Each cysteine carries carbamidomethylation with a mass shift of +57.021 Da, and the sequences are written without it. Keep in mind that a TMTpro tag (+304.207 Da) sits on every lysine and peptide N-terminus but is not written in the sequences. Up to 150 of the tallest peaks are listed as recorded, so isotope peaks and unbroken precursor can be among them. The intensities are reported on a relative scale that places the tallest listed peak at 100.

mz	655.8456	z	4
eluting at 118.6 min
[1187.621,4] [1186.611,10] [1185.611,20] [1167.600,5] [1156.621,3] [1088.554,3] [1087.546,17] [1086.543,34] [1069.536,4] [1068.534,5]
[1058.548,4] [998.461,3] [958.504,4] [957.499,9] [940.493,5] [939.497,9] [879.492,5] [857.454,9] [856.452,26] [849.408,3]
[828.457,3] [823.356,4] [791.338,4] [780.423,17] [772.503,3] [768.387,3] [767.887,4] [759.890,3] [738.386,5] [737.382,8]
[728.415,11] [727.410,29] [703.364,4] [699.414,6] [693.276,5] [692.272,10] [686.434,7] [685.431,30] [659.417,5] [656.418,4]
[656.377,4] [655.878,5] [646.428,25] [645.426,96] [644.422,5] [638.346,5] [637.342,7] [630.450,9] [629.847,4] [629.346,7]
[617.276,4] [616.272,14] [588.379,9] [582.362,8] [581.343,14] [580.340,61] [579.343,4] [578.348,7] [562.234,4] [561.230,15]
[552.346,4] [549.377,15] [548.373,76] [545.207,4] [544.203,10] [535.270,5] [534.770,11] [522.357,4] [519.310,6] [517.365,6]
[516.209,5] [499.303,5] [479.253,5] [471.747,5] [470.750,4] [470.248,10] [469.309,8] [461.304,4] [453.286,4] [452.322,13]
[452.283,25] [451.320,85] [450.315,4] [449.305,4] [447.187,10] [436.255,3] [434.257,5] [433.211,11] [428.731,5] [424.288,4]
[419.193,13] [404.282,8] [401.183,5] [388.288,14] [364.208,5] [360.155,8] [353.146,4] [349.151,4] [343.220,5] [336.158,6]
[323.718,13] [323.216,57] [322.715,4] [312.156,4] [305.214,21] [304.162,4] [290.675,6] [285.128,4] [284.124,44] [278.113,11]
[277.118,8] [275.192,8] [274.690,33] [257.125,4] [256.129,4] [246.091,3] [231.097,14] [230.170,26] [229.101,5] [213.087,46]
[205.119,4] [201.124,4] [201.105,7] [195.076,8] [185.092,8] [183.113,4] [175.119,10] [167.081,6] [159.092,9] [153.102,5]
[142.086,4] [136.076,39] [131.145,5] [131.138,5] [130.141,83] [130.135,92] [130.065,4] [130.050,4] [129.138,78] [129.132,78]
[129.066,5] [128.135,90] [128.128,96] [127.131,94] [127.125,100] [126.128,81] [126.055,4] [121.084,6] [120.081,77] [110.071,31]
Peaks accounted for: 451.320 (y1), 548.373 (y2), 274.690 (y2^2), 645.426 (y3), 323.216 (y3^2), 452.283 (b1), 580.340 (b2), 727.410 (b3), 856.452 (b4), 957.499 (b5), 1086.543 (b6), 1185.611 (b7), 939.497 (b5-H2O), 1068.534 (b6-H2O), 1167.600 (b7-H2O), 424.288 (a1), 552.346 (a2), 699.414 (a3), 828.457 (a4), 1058.548 (a6), 185.092 (internal-PD-CO), 213.087 (internal-PD), 231.097 (internal-ET), 246.091 (internal-NM), 277.118 (internal-FE), 278.113 (internal-YN), 284.124 (internal-PDA), 312.156 (internal-VPD), 349.151 (internal-AYN), 447.187 (internal-PDAY), 561.230 (internal-PDAYN), 692.272 (internal-PDAYNM), 120.081 (Imm-F), 136.076 (Imm-Y), 305.214 (tag ion), 126.128 (reporter ion), 127.125 (reporter ion), 127.131 (reporter ion), 128.128 (reporter ion), 128.135 (reporter ion), 129.132 (reporter ion), 129.138 (reporter ion), 130.135 (reporter ion), 130.141 (reporter ion), 131.138 (reporter ion), 131.145 (reporter ion), 121.084 (Imm-F M+1), 275.192 (y2^2 M+1), 285.128 (internal-PDA M+1), 323.718 (y3^2 M+1), 452.322 (y1 M+1), 453.286 (b1 M+1), 549.377 (y2 M+1), 562.234 (internal-PDAYN M+1), 581.343 (b2 M+1), 646.428 (y3 M+1), 693.276 (internal-PDAYNM M+1), 728.415 (b3 M+1), 857.454 (b4 M+1), 940.493 (b5-H2O M+1), 958.504 (b5 M+1), 1069.536 (b6-H2O M+1), 1087.546 (b6 M+1), 1088.554 (b6 M+2), 1186.611 (b7 M+1), 1187.621 (b7 M+2)
Rank 1: FQFETEVPDAYNMVPPK
Confidence: very high, 99%
Other possibilities: none in contention
Modified residues: only the fixed ones | Calculated mass: 2619.3540 Da | Precursor mass error: -0.3 ppm | Intensity explained: 77% | Bond coverage: 10 of 16 | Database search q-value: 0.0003 | From protein: NEDD8-conjugating enzyme UBE2F (UBE2F, Q969M7) | Position in protein: 81-97 | Species: Homo sapiens

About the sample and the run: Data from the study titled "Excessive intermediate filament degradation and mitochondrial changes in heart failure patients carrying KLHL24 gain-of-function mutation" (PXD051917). Sample organism: Homo sapiens. The proteins were cleaved with trypsin. Fragmentation: HCD; instrument: Orbitrap Exploris 480.